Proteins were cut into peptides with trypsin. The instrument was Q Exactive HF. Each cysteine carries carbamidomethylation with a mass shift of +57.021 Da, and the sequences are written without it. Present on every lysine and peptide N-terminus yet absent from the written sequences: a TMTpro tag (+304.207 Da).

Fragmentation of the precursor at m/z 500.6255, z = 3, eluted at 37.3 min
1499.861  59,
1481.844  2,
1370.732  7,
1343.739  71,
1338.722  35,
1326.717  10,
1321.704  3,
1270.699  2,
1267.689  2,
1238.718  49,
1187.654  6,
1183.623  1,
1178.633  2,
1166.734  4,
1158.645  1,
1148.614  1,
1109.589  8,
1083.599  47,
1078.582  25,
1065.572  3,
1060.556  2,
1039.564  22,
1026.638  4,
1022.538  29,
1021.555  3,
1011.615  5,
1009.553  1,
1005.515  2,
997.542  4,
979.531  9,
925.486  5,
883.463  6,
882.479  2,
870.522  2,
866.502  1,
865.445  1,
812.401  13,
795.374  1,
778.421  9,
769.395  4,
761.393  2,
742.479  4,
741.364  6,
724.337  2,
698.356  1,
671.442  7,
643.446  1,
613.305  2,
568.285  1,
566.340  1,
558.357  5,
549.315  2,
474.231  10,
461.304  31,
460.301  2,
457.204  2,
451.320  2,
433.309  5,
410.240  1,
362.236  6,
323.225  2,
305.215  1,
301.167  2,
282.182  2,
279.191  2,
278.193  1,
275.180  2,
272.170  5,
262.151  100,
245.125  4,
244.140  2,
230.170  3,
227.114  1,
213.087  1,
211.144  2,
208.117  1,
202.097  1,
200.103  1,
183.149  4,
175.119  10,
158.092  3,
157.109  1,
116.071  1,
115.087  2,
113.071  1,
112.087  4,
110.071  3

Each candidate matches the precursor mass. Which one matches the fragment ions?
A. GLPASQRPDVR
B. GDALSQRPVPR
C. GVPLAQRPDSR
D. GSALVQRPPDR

Answer: C
Matched b and y ions stand at 2 for A, 3 for B, 11 for C and 2 for D.

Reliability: firm
Peaks accounted for:
262.151 y_2+
1499.861 prec+
1238.718 b_9+
461.304 b_2+
1022.538 y_9-NH3+
1039.564 y_9+
812.401 y_7-NH3+
175.119 y_1+
474.231 y_4+
671.442 b_4+
741.364 y_6-NH3+
362.236 b_1+
925.486 y_8-NH3+
558.357 b_3+
433.309 a_2+
245.125 y_2-NH3+
183.149 PL-CO internal
112.087 R-NH3 immonium
1026.638 b_7+
742.479 b_5+
158.092 y_1-NH3+
1021.555 y_9-H2O+
211.144 PL internal
613.305 y_5-NH3+
282.182 PLA internal
244.140 y_2-H2O+
457.204 y_4-NH3+
643.446 a_4+
566.340 PLAQR internal
200.103 AQ internal
305.215 tag ion
213.087 PD internal
157.109 y_1-H2O+
410.240 PLAQ internal